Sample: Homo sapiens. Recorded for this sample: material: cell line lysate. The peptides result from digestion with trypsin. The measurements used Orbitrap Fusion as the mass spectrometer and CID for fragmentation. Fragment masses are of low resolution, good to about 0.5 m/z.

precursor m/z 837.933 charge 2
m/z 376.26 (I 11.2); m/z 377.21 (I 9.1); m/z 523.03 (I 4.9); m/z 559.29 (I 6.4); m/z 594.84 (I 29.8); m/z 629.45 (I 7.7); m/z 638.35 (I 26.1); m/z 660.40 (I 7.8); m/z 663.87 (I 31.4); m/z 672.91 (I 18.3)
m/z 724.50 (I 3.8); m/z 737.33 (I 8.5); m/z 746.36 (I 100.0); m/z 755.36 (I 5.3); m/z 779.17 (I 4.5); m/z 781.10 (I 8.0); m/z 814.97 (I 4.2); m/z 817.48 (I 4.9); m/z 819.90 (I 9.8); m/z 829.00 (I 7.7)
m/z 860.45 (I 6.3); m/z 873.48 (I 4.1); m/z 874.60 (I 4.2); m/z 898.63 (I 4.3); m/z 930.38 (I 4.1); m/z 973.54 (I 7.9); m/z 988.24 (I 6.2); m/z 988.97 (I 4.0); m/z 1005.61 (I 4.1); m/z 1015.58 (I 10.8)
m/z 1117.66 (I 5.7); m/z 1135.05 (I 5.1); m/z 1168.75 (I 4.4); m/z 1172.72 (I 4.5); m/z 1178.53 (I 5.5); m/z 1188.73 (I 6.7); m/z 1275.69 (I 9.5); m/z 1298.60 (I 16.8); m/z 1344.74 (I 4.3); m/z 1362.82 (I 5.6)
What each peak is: y9 = 1015.58, y12 = 1298.60, b4 = 660.40, b6 = 860.45, b8 = 1117.66, b9 = 1188.73, b10 = 1275.69, b11 = 1362.82, b11-H2O = 1344.74, precursor-H2O²⁺ = 829.00
Plausible peptides:
1. (tmt)-FPSVSLQEASSFF (confidence 99%)
PTMs: a TMT 6/10/11-plex tag on the N-terminus; Elemental formula: C76[13C]4H116N15[15N]O23; Monoisotopic mass: 1673.8504 Da; Share of listed intensity explained: 19%; Bond coverage: 7 of 12; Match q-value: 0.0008; Source protein: Proline-rich protein 4 (PRR4, Q16378); Location: 107-119; Taxon: Homo sapiens; Neutral mass: 1673.851 Da; Specificity: one end was not made by the enzyme